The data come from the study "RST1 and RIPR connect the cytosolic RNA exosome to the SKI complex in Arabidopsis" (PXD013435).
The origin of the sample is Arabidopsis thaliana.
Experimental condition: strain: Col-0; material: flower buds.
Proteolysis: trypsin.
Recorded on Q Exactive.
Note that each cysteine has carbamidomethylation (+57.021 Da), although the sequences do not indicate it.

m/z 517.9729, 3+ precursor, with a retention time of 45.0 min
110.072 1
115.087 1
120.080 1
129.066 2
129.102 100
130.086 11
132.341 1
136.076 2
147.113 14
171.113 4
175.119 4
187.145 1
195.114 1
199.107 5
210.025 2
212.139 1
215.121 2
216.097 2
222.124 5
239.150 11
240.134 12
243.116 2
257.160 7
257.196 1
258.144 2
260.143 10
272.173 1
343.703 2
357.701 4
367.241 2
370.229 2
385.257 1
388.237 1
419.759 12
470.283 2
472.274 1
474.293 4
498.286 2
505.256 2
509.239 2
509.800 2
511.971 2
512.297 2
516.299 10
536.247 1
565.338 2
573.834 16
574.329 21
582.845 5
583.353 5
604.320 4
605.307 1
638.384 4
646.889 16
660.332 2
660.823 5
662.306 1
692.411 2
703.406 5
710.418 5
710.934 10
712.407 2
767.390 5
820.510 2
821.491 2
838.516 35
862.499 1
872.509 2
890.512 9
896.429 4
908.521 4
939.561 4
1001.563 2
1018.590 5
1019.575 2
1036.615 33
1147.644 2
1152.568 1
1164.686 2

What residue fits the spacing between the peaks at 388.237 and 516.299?
Gap of 128.062 observed, consistent with residue mass 128.059 for glutamine (Q).

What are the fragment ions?
| m/z | ion |
|---|---|
| 147.113 | y1 +K |
| 472.274 | y4 +PVE |
| 838.516 | y7 +PLR |
| 419.759 | y7²⁺ |
| 939.561 | y8 +T |
| 470.283 | y8²⁺ |
| 1036.615 | y9 +P |
| 1164.686 | y10 +Q |
| 582.845 | y10²⁺ |
| 646.889 | y11²⁺ +K |
| 710.934 | y12²⁺ +K |
| 474.293 | y12³⁺ |
| 260.143 | b2 +MK |
| 388.237 | b3 +K |
| 516.299 | b4 +Q |
| 357.701 | b6²⁺ +PT |
| 703.406 | b12²⁺ |
| 129.102 | y1-H2O |
| 130.086 | y1-NH3 |
| 258.144 | y2-H2O |
| 820.510 | y7-H2O |
| 821.491 | y7-NH3 |
| 1018.590 | y9-H2O |
| 1019.575 | y9-NH3 |
| 509.800 | y9-H2O²⁺ |
| 1147.644 | y10-NH3 |
| 573.834 | y10-H2O²⁺ |
| 574.329 | y10-NH3²⁺ |
| 638.384 | y11-NH3²⁺ |
| 243.116 | b2-NH3 |
| 370.229 | b3-H2O |
| 498.286 | b4-H2O |
| 511.971 | prec-H2O³⁺ |
| 512.297 | prec-NH3³⁺ |
| 171.113 | internal PT-CO |
| 199.107 | internal PT |
| 257.160 | internal KQ |
| 257.196 | internal KK |
| 385.257 | internal KKQ |
| 692.411 | internal PLRPVE |

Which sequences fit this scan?
1. MKKQPTPLRPVEK: 0.99